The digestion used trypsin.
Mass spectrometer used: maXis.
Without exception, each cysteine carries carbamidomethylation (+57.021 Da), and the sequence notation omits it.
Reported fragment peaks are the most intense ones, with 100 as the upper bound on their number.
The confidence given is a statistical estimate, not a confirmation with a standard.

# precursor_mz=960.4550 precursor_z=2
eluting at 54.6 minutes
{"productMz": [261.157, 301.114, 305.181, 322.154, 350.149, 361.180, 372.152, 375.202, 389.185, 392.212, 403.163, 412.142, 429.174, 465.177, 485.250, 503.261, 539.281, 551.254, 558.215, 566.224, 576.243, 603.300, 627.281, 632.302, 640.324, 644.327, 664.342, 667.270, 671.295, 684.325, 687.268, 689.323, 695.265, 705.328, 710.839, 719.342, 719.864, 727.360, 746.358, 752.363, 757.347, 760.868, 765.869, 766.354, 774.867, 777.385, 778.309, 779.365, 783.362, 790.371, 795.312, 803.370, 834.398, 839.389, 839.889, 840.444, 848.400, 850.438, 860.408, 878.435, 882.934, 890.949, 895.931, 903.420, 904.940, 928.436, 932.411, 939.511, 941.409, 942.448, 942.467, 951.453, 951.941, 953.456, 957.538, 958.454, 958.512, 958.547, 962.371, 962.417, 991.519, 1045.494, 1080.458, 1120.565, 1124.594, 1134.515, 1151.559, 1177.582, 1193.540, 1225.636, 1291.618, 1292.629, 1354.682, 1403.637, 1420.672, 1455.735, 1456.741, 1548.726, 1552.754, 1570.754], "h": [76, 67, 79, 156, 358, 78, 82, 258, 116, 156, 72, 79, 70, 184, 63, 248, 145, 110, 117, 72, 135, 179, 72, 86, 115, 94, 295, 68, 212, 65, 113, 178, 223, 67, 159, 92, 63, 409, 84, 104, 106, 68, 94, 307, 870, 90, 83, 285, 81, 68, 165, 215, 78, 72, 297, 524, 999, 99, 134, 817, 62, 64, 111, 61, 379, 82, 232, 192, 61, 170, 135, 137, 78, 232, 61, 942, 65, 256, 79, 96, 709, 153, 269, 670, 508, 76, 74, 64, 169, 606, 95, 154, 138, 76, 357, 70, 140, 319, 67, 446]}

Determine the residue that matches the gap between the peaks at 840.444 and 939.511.
For a gap of 99.067, the match is valine (V), with residue mass 99.068.

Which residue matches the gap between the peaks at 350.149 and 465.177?
Difference 115.028, in line with aspartate (D) (residue mass 115.027).

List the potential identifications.
YWDTETGQVISTFSTGK [99%]

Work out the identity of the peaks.
1225.636  y12
840.444  y8
1124.594  y11
1570.754  y15
727.360  y7
350.149  b2
1080.458  b9
695.265  b5
939.511  y9
465.177  b3
1193.540  b10
322.154  a2
392.212  y4
539.281  y5
1354.682  y13
951.453  precursor-H2O 2+
640.324  y6
778.309  b6-H2O
305.181  y3
951.941  precursor-NH3 2+
566.224  b4
403.163  internal-WDT
1455.735  y14
667.270  a5
1552.754  y15-H2O